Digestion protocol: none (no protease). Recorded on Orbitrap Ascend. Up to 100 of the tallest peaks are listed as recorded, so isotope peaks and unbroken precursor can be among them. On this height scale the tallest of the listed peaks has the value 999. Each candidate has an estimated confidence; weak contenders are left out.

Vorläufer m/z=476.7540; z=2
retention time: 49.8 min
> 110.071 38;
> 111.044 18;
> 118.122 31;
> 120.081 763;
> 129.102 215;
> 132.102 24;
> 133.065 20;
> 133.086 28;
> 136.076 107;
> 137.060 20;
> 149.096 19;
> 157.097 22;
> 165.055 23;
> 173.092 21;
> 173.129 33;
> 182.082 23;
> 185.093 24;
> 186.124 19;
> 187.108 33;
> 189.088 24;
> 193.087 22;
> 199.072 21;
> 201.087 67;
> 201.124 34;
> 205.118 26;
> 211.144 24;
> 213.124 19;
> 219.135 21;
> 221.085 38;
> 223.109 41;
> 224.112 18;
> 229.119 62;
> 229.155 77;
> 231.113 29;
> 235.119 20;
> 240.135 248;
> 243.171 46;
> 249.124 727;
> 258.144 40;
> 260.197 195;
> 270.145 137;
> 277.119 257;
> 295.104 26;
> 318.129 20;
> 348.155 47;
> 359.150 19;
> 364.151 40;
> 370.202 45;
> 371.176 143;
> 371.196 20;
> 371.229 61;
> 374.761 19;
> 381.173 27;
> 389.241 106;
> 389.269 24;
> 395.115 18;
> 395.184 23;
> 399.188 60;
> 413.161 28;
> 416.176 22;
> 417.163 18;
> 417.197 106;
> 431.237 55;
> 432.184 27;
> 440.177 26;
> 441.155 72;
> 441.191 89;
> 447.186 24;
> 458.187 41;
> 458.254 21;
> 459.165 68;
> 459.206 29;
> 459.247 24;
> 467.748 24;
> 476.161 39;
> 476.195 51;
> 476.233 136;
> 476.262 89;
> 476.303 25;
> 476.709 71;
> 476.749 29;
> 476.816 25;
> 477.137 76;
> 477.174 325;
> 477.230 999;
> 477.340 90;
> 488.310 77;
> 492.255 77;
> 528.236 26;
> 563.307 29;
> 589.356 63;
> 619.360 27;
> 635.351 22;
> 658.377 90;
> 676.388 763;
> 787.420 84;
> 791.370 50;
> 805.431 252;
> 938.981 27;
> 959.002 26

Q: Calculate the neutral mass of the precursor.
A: First m/z − 1.00728, then × 2: 951.493 Da.

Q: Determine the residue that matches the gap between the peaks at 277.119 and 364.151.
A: The gap equals 87.032 and corresponds to serine (S), which has a residue mass of 87.032.

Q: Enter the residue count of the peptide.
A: Number of residues: 8.

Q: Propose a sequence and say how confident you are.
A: FESTVEKI, probability 99%

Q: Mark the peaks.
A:
- 120.081: immonium F
- 132.102: y1
- 173.129: internal TV-CO
- 189.088: internal ST
- 201.124: internal TV
- 229.119: internal VE
- 240.135: internal EK-H2O
- 243.171: y2-NH3
- 249.124: a2
- 258.144: internal EK
- 260.197: y2
- 277.119: b2
- 318.129: internal EST
- 364.151: b3
- 371.229: y3-H2O
- 389.241: y3
- 417.197: internal ESTV
- 447.186: b4-H2O
- 467.748: precursor-H2O^2
- 488.310: y4
- 589.356: y5
- 658.377: y6-H2O
- 676.388: y6
- 787.420: y7-H2O
- 805.431: y7

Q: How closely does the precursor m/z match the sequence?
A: Using the theoretical m/z of 476.7529, one obtains an error of +2.2 ppm.

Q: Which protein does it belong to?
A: SEC14-like protein 1 (SEC14L1, Q92503), residues 140 to 147.

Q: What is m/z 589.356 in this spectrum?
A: The peak at m/z 589.356 is the ion y5, which here means the last 5 residues (TVEKI), charge 1+.